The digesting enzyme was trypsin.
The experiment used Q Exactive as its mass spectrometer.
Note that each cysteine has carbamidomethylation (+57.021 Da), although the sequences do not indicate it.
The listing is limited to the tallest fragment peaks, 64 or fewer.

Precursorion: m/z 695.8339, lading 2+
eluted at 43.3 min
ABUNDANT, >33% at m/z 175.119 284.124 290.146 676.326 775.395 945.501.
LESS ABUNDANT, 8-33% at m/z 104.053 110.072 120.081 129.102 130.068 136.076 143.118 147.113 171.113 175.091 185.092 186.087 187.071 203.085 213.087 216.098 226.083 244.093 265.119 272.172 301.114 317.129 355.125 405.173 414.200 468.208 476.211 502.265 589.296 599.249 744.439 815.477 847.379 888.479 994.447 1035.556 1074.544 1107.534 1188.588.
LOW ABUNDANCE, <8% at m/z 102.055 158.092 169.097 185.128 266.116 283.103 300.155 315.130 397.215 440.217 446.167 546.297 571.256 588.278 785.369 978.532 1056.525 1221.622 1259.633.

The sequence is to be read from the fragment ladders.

From precursor m/z 695.8339 and charge 2+, the neutral mass comes to 1389.653 Da.

The y-ion series, read from the C-terminus, with a start of 19.018 (water plus a proton):
y1 175.119: +156.101 = R
y2 290.146: +115.027 = D
y3 405.173: +115.027 = D
y4 476.211: +71.038 = A
y5 589.296: +113.085 = L/I
y6 676.326: +87.030 = S
y7 775.395: +99.069 = V
y8 888.479: +113.084 = L/I
y9 945.501: +57.022 = G
y10 1074.544: +129.043 = E
y11 1188.588: +114.044 = N
y12 1259.633: +71.045 = A
Whole peptide (MH+) minus the last y ion: 131.03 = M

Take a proton (1.007) as the start and read the b series from the N-terminus:
b2 203.085: +202.078 = a gap that may be A + M, or D + S, or T + T (this step gives no order)
b3 317.129: +114.044 = N
b4 446.167: +129.038 = E

It matches MANEGLVSLADDR, which is 1389.656 Da by calculation. Note that the steps do not separate L from I.

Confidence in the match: 0.99
Explained peaks: 676.326 -> y6 | 775.395 -> y7 | 945.501 -> y9 | 290.146 -> y2 | 175.119 -> y1 | 244.093 -> NE internal | 317.129 -> b3 | 175.091 -> a2 | 1074.544 -> y10 | 203.085 -> b2 | 104.053 -> Imm-M | 1188.588 -> y11 | 888.479 -> y8 | 301.114 -> NEG internal | 143.118 -> GL-CO internal | 476.211 -> y4 | 589.296 -> y5 | 226.083 -> NE-H2O internal | 405.173 -> y3 | 171.113 -> GL internal | 216.098 -> NE-CO internal | 186.087 -> AN internal | 599.249 -> b6-NH3 | 187.071 -> EG internal | 414.200 -> NEGL internal | 446.167 -> b4 | 1056.525 -> y10-H2O | 1259.633 -> y12 | 315.130 -> ANE internal | 300.155 -> EGL internal | 158.092 -> y1-NH3 | 185.128 -> LA internal | 102.055 -> Imm-E | 283.103 -> NEG-H2O internal